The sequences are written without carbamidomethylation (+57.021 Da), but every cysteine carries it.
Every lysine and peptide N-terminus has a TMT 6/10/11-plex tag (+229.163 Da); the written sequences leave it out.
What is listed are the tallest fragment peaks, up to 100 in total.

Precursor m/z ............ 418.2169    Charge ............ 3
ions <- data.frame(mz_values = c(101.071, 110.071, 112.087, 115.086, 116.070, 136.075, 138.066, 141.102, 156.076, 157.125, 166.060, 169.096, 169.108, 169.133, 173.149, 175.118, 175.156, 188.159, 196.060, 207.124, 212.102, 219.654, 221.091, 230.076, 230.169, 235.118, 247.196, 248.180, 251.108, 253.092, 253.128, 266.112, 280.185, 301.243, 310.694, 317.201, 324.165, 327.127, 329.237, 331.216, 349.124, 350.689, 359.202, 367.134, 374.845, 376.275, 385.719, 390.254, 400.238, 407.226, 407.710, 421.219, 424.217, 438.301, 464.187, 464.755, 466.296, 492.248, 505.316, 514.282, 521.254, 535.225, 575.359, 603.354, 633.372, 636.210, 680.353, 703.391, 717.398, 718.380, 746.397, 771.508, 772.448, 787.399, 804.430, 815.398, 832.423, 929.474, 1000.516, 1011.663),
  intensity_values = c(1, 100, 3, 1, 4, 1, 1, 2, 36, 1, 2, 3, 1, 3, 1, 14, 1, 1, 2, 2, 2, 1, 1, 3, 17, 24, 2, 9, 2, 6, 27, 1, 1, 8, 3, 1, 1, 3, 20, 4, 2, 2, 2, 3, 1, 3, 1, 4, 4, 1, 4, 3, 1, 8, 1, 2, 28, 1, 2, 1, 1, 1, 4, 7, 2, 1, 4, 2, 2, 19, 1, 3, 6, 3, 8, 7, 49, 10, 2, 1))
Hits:
  VHHDNPAPH (confidence 99%)
Calculated mass: 1251.6312 Da | Mass error: -1.8 ppm | Intensity explained: 78% | Bond coverage: 8 of 8 | Protein match: Voltage-gated hydrogen channel 1 (NEMVEDRAFT_v1g246569, A7SPG1) | Residues: 94-102 | Organism: Nematostella vectensis | Neutral mass: 1251.629 Da | Order not fixed by the main ion series: none
Peak identities:
156.076 → y1
253.128 → y2
324.165 → y3
421.219 → y4
329.237 → b1
466.296 → b2
603.354 → b3
718.380 → b4
832.423 → b5
929.474 → b6
1000.516 → b7
138.066 → y1-H2O
235.118 → y2-H2O
350.689 → b4-H2O++
815.398 → b5-NH3
407.710 → b5-H2O++
492.248 → b7-NH3++
301.243 → a1
438.301 → a2
575.359 → a3
804.430 → a5
141.102 → internal PA-CO
169.096 → internal PA
212.102 → internal NP
230.076 → internal DN
253.092 → internal HD
327.127 → internal DNP
367.134 → internal HDN
464.187 → internal HDNP
110.071 → Imm-H
230.169 → tag ion

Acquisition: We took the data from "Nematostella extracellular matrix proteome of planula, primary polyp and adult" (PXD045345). Organism: Nematostella vectensis. Recorded for this sample: material: decellularized mesoglea (extracellular matrix). For digestion, trypsin was used. The instrument was Q Exactive.